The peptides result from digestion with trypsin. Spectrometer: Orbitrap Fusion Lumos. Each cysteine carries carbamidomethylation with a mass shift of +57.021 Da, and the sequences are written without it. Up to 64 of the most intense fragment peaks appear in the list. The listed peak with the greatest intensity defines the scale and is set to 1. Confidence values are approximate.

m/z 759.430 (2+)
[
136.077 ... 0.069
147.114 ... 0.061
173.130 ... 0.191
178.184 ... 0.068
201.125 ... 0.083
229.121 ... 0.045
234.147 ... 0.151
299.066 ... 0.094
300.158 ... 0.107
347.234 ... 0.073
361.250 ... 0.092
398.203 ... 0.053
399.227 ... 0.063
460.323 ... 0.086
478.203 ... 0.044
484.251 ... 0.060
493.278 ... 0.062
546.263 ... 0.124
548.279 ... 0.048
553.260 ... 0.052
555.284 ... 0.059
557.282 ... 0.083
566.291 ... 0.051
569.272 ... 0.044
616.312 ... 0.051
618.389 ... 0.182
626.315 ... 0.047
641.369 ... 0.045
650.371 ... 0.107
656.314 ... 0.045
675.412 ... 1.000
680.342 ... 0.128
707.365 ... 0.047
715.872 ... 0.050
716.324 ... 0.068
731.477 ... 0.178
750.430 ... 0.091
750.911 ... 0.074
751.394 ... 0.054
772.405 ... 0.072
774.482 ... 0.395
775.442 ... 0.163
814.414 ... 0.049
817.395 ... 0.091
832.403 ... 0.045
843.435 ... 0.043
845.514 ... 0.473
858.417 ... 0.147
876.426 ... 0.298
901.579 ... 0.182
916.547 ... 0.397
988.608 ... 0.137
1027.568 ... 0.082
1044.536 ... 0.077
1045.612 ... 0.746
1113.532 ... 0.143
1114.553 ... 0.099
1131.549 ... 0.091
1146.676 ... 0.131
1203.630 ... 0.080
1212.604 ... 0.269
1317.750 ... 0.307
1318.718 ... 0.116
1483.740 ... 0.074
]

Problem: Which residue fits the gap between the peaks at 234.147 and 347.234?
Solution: The difference is 113.087, which corresponds to leucine or isoleucine (L/I), residue mass 113.084.

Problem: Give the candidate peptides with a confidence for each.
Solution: SLGGGTGSGLGTLLISK (very high, 99%)

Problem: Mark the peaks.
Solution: 147.114 -> y1 | 173.130 -> a2 | 201.125 -> b2 | 234.147 -> y2 | 347.234 -> y3 | 460.323 -> y4 | 650.371 -> y15-H2O^2 | 656.314 -> b9-H2O | 731.477 -> y7 | 750.430 -> precursor-H2O^2 | 750.911 -> precursor-NH3^2 | 901.579 -> y9 | 988.608 -> y10 | 1146.676 -> y12 | 1317.750 -> y15

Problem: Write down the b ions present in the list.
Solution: b2.